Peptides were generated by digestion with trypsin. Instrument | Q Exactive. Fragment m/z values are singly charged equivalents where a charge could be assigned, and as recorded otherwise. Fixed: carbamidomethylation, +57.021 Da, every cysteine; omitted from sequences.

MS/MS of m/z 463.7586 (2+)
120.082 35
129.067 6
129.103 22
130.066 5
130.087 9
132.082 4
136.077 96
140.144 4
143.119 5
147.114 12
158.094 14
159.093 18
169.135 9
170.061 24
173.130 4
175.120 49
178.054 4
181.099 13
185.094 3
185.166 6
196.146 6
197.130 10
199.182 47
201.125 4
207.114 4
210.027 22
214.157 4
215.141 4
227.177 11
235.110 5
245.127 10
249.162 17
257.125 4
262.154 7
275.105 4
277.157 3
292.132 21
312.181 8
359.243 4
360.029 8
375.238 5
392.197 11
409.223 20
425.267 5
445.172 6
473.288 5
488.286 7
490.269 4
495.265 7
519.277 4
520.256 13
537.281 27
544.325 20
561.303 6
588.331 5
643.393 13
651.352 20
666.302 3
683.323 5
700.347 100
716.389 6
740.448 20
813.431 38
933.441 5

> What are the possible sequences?
ILYQFSR
Confidence: 99%
Other contenders: none

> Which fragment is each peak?
175.120 y1 | 262.154 y2 | 409.223 y3 | 537.281 y4 | 700.347 y5 | 813.431 y6 | 227.177 b2 | 158.094 y1-NH3 | 245.127 y2-NH3 | 392.197 y3-NH3 | 519.277 y4-H2O | 520.256 y4-NH3 | 683.323 y5-NH3 | 199.182 a2 | 207.114 int(FS-CO) | 235.110 int(FS) | 249.162 int(LY-CO) | 277.157 int(LY) | 292.132 int(YQ) | 120.082 immonium F | 136.077 immonium Y

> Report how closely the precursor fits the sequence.
From the calculated m/z, 463.7584, an error of +0.5 ppm follows.